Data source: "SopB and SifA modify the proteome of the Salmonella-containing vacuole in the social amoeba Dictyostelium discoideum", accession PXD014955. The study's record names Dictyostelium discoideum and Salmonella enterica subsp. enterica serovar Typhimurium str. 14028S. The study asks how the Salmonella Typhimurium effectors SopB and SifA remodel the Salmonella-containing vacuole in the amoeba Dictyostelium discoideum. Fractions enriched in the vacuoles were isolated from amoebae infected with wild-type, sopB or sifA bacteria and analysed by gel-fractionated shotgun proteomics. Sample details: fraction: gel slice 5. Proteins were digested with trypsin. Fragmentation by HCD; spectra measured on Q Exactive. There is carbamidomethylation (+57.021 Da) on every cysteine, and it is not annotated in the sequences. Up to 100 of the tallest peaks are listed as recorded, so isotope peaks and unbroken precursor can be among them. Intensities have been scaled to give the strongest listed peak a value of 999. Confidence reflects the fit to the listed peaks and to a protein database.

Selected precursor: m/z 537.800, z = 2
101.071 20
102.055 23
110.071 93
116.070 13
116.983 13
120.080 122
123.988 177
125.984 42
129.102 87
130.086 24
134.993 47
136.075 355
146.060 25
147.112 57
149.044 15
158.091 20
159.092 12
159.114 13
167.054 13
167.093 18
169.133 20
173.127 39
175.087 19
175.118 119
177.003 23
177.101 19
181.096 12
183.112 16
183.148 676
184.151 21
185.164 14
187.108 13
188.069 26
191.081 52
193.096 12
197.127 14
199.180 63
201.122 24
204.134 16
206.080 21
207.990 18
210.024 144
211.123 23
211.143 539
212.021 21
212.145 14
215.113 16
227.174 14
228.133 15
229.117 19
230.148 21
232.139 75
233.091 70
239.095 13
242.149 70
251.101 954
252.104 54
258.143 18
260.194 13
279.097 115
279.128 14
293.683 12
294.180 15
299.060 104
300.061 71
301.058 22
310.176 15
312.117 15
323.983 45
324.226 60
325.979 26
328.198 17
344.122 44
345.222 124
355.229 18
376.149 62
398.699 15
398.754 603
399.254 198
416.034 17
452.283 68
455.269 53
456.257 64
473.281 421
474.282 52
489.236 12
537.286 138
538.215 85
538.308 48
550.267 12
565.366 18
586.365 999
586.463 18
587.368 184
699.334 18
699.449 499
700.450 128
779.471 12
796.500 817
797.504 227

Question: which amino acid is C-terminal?
Arginine [R].

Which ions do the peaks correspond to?
101.071 imm. Q, 136.075 imm. Y, 158.091 y1-NH3, 175.118 y1, 183.148 int. PL-CO, 184.151 int. PL-CO iso1, 199.180 int. LI-CO, 211.143 int. PL, 212.145 int. PL iso1, 215.113 y2-NH3, 227.174 int. LI, 232.139 y2, 242.149 int. IQ, 251.101 a2, 252.104 a2 iso1, 279.097 b2, 293.683 y5 2+, 324.226 int. PLI, 328.198 y3-NH3, 345.222 y3, 376.149 b3, 398.754 y7 2+, 399.254 y7 2+ iso1, 452.283 int. PLIQ, 455.269 y4-H2O, 456.257 y4-NH3, 473.281 y4, 474.282 y4 iso1, 489.236 b4, 565.366 int. PLIQI, 586.365 y5, 587.368 y5 iso1, 699.449 y6, 700.450 y6 iso1, 779.471 y7-NH3, 796.500 y7, 797.504 y7 iso1

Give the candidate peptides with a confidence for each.
DYPLIQIGR 0.99

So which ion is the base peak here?
The identity of the m/z 586.365 peak is y5: the last 5 residues (IQIGR), charge 1+.

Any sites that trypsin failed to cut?
There are none.

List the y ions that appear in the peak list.
y1, y2, y3, y4, y5, y6 and y7.

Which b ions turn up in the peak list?
b2, b3 and b4.